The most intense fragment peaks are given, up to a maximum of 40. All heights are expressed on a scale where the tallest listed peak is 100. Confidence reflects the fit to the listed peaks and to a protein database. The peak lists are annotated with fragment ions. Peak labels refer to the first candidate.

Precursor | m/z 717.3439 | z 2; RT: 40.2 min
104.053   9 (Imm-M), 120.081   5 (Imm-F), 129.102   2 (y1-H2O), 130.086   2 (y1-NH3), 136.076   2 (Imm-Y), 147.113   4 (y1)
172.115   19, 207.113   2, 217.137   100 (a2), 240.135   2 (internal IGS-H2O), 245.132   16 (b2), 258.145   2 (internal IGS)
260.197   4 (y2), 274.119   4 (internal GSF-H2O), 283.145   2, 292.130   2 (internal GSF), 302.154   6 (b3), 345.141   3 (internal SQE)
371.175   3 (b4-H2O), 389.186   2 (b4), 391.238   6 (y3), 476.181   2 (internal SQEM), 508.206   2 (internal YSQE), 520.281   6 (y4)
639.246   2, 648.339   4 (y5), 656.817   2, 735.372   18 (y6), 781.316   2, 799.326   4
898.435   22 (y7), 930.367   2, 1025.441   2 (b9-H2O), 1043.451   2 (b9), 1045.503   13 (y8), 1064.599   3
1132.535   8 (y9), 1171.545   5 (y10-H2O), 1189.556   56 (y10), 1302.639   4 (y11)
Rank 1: MIGSFYSQEMLK - very strong, 99%
Elemental formula: C64H100N14O19S2 | Calculated monoisotopic mass: 1432.6731 Da | Matched intensity: 90% | Bond coverage: 11 of 11 | Neutral mass: 1432.673 Da | Order taken from the database: none

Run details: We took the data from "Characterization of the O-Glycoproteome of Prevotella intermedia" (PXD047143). Organism: Prevotella intermedia ATCC 25611 = DSM 20706. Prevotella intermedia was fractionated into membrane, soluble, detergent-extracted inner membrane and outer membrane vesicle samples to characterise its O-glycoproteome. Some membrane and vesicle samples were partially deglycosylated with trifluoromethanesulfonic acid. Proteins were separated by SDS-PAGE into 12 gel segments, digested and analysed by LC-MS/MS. Conditions of this sample: strain: ATCC 25611. The proteins had been digested by trypsin. MS used: Orbitrap Fusion Lumos.